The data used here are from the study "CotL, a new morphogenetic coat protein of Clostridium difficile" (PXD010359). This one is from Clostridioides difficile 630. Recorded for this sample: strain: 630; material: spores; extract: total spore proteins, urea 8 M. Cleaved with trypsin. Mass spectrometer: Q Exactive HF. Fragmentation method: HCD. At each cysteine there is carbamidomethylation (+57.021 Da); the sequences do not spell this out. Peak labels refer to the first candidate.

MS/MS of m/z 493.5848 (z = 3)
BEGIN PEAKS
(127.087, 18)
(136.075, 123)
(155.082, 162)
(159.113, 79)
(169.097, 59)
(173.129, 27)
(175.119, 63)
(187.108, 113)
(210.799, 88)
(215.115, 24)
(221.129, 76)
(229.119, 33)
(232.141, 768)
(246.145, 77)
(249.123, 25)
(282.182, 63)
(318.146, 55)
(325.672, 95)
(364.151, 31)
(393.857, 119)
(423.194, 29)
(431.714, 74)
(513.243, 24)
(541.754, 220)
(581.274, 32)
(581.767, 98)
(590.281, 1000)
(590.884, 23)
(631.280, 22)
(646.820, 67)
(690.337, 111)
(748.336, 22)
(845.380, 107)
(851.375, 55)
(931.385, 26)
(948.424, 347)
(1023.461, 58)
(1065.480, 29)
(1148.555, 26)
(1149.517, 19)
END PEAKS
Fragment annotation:
int(PG-CO)	127.087
Y immonium	136.075
int(PG)	155.082
a2+	159.113
b2-H2O+	169.097
y1+	175.119
b2+	187.108
y2-NH3+	215.115
y2+	232.141
b3-H2O+	282.182
int(PGY)	318.146
y5++	325.672
y10+++	393.857
y7-NH3++	423.194
y7++	431.714
y8++	513.243
y9++	541.754
y10-H2O++	581.274
y10-NH3++	581.767
y10++	590.281
int(PDRFD)	631.280
y11++	646.820
y12++	690.337
y6-NH3+	748.336
y9-NH3+	1065.480
Matches:
1. VSIPGYPDRFDGR - 99%
Mods: none; Monoisotopic mass: 1477.7314 Da; Share of listed intensity explained: 77%; Backbone bonds with an ion: 9 of 12; Organism: Clostridioides difficile; Measured neutral mass: 1477.733 Da